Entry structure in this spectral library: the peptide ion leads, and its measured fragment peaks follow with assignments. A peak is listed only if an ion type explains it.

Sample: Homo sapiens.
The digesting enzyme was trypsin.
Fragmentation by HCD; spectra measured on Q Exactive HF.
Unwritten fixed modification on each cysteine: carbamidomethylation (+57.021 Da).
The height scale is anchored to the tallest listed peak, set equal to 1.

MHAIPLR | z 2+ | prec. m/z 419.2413
104.053: 0.144 "imm(M)"
110.072: 0.664 "imm(H)"
158.093: 0.055 "y1-NH3"
175.119: 0.410 "y1"
181.109: 0.059 "int HA-CO"
183.150: 0.057 "int IP-CO"
209.103: 0.160 "int HA"
211.144: 0.091 "int IP"
241.112: 0.162 "a2"
269.107: 0.580 "b2"
271.177: 0.027 "y2-NH3"
322.133: 0.024 "b3-H2O"
322.188: 0.031 "int HAI"
340.144: 0.195 "b3"
353.721: 0.319 "y6^2"
368.229: 0.236 "y3-NH3"
385.256: 0.283 "y3"
498.340: 0.264 "y4"
569.377: 1.000 "y5"
706.439: 0.117 "y6"
Est. probability: 0.99

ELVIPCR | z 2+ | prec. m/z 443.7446
102.055: 0.091 "a1"
175.119: 0.476 "y1"
215.139: 0.463 "a2"
225.123: 0.078 "b2-H2O"
243.134: 0.263 "b2"
324.192: 0.079 "b3-H2O"
415.176: 0.135 "y3-NH3"
432.203: 1.000 "y3"
545.287: 0.290 "y4"
644.355: 0.319 "y5"
Est. probability: 0.98